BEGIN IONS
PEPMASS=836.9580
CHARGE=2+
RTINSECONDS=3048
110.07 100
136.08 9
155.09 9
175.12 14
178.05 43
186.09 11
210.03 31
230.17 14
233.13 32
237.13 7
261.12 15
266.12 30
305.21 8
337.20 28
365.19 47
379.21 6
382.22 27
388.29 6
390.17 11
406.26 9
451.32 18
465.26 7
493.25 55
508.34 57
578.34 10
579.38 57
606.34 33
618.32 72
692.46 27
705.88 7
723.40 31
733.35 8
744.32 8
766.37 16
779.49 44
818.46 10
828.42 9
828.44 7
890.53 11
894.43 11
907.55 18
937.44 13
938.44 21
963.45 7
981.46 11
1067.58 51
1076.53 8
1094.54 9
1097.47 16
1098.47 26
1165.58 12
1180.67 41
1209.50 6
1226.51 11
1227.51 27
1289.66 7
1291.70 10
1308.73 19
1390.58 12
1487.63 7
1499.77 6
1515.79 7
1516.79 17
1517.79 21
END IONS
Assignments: 110.07 immonium H, 508.34 y2, 579.38 y3, 493.25 b5, 1067.58 y7, 365.19 b4, 779.49 y5, 1180.67 y8, 606.34 b6, 723.40 y10++, 266.12 int(HQ), 337.20 a4, 692.46 y4, 1308.73 y9, 907.55 y6, 451.32 y1, 766.37 b7, 1165.58 b11, 894.43 b8, 890.53 y6-NH3, 981.46 b9, 578.34 a6, 1291.70 y9-NH3, 1094.54 b10, 305.21 whole tag, 1076.53 b10-H2O, 828.44 parent-NH3++, 465.26 a5, 963.45 b9-H2O, 237.13 int(VH), 379.21 int(HQL)
Match: GAVHQLC(cam)QSLAGK(tmtpro)
Probability: 0.99
Chemical formula: C65[13C]7H122N20[15N]2O21S | Intensity explained: 59% | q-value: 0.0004 | Protein match: Dihydropteridine reductase (Qdpr, Q8BVI4) | Species: Mus musculus | Residues the ladder does not order: G1-V3

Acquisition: The study covers Acyrthosiphon pisum and Mus musculus. The study introduces SDC-ACE, an enrichment method for S-palmitoylated peptides based on their co-precipitation with sodium deoxycholate under acidic conditions. It is applied to mouse brain, to six mouse tissues compared by TMTpro labelling, and to brains of diabetic db/db mice versus wild type. Proteolytic enzyme: trypsin. The experiment used HCD for fragmentation.